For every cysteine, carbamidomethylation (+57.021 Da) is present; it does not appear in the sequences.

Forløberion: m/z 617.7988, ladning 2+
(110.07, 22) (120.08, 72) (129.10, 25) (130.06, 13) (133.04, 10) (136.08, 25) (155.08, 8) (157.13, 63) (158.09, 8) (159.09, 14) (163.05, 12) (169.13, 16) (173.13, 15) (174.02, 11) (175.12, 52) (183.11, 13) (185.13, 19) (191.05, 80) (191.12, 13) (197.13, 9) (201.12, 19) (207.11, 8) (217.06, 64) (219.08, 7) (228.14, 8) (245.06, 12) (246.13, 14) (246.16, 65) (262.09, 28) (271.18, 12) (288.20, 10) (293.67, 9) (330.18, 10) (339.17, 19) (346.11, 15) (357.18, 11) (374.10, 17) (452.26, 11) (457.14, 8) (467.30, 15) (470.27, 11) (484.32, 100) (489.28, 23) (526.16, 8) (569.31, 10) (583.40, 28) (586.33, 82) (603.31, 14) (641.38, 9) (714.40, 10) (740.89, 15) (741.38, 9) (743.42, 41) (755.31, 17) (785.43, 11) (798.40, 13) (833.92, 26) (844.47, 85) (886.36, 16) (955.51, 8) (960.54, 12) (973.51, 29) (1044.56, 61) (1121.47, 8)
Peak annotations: y1 = 175.12, y2 = 288.20, y4 = 484.32, y5 = 583.40, y6 = 743.42, y7 = 844.47, y8 = 973.51, y9 = 1044.56, b1 = 191.05, b2 = 262.09, y1-NH3 = 158.09, y2-NH3 = 271.18, y4-NH3 = 467.30, y8-H2O = 955.51, a1 = 163.05, immonium C(cam) = 133.04
Proposed sequence: [+43.0058]-M[+15.9949]AETCVPVLR (fairly confident)
PTMs: carbamylation on the N-terminus and oxidation on M1
Chemical formula: C50H87N15O17S2
Calculated mass: 1233.5846 Da
Precursor error: -1.2 ppm
Intensity explained: 38%
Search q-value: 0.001
Protein's organism: Homo sapiens
Precursor neutral mass: 1233.583 Da

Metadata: The sample was obtained from Homo sapiens. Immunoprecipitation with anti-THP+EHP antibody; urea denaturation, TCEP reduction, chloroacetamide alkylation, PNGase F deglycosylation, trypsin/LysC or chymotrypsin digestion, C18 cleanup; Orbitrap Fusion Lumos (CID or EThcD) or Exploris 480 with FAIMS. Proteolytic enzyme: trypsin. The data were collected using HCD fragmentation.